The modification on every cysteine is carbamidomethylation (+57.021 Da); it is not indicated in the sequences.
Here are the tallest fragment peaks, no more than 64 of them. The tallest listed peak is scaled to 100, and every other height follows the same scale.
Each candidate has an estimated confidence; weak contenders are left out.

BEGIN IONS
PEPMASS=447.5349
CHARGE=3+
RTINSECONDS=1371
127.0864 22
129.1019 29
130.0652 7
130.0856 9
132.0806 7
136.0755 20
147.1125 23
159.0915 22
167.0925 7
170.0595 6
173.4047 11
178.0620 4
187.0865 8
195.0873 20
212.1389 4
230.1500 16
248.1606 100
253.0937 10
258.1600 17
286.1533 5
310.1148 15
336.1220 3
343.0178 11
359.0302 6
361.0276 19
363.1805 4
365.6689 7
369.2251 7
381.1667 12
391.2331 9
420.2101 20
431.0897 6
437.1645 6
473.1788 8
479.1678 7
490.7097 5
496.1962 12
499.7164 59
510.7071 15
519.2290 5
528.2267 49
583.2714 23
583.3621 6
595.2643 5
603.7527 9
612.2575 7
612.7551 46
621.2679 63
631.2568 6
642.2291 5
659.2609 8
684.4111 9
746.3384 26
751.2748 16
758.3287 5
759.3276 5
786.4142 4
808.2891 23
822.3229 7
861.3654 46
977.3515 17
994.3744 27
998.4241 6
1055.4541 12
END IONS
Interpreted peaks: y1 (147.1125); y2 (248.1606); y4 (420.2101); y5 (583.2714); y6 (746.3384); y7 (861.3654); y8 (998.4241); y8 2+ (499.7164); y9 (1055.4541); y9 2+ (528.2267); y10 2+ (621.2679); b2 (286.1533); b5 (595.2643); b6 (758.3287); y1-H2O (129.1019); y1-NH3 (130.0856); y2-H2O (230.1500); y8-H2O 2+ (490.7097); y10-H2O 2+ (612.2575); y10-NH3 2+ (612.7551); a2 (258.1600); internal-GH-CO (167.0925); internal-GH (195.0873); internal-HD (253.0937); internal-GHD (310.1148); internal-YGD (336.1220); internal-WGH (381.1667); internal-YGDT (437.1645); internal-GHDY (473.1788); internal-WGHD (496.1962); Y immonium (136.0755); W immonium (159.0915)
Match: VWGHDYYGDTK (prob. 99%)
Calculated monoisotopic mass: 1339.5833 Da
Error: -0.3 ppm
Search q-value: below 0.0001
Protein: Sensory transduction protein RegX3 (regX32, A0A0D8FTM8)
Position in protein: 188-198
Species: Ferrimicrobium acidiphilum
Residues the ladder does not order: G8-D9

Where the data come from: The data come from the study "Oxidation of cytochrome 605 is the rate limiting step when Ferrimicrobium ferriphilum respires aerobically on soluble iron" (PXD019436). Sample source (organism): Ferrimicrobium acidiphilum DSM 19497. Sample conditions: strain: DSM 19497; material: cells. Peptides were generated by digestion with trypsin. Instrument: Orbitrap Fusion; fragmentation: HCD.